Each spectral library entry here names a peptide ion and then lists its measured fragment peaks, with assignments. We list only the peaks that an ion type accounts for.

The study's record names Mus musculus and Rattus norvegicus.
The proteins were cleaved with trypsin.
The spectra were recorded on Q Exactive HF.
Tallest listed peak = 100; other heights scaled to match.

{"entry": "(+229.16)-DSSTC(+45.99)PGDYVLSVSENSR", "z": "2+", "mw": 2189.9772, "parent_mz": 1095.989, "data": [[1422.68, 56, "y(13)"], [1300.53, 10, "b(10)"], [1153.58, 83, "y(10)"], [1086.98, 40, "precursor-H2O^2+"], [1038.40, 86, "b(8)"], [990.51, 9, "y(9)"], [891.45, 13, "y(8)"], [778.37, 14, "y(7)"], [769.30, 67, "b(5)"], [741.31, 12, "a(5)"], [620.31, 50, "b(4)"], [602.29, 11, "b(4)-H2O"], [592.31, 21, "a(4)"], [592.27, 28, "y(5)"], [519.26, 40, "b(3)"], [491.26, 41, "a(3)"], [433.17, 26, "int PGDY"], [432.23, 46, "b(2)"], [404.23, 29, "a(2)"], [376.19, 9, "y(3)"], [359.16, 23, "y(3)-NH3"], [345.19, 65, "b(1)"], [270.11, 100, "int PGD"], [263.14, 6, "int YV"], [262.15, 8, "y(2)"], [245.12, 7, "y(2)-NH3"], [235.14, 12, "int YV-CO"], [230.17, 52, "whole tag"], [217.08, 7, "int SE"], [202.08, 7, "int NS"], [199.07, 9, "int SE-H2O"], [187.11, 6, "int SV"], [175.12, 31, "y(1)"], [159.11, 5, "int SV-CO"], [158.09, 22, "y(1)-NH3"], [155.08, 11, "int PG"], [136.07, 57, "imm Y"], [112.09, 4, "imm R-NH3"]]}
P(correct): 0.99

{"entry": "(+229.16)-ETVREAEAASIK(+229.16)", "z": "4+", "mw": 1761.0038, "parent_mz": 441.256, "data": [[827.45, 3, "b(5)-NH3"], [698.40, 2, "b(4)-NH3"], [637.33, 14, "b(10)^2+"], [628.32, 23, "b(10)-H2O^2+"], [593.81, 18, "b(9)^2+"], [576.39, 11, "y(3)"], [559.33, 6, "b(3)"], [558.30, 17, "b(8)^2+"], [522.78, 22, "b(7)^2+"], [489.36, 14, "y(2)"], [460.26, 3, "b(2)"], [458.76, 2, "b(6)^2+ isotope"], [458.25, 2, "b(6)^2+"], [422.74, 5, "b(5)^2+"], [376.27, 100, "y(1)"], [359.25, 3, "y(1)-NH3"], [359.21, 7, "b(1)"], [331.22, 2, "a(1)"], [245.18, 2, "y(2)^2+"], [230.17, 38, "whole tag"], [201.12, 2, "int TV"], [173.13, 13, "int TV-CO"]]}
P(correct): 0.99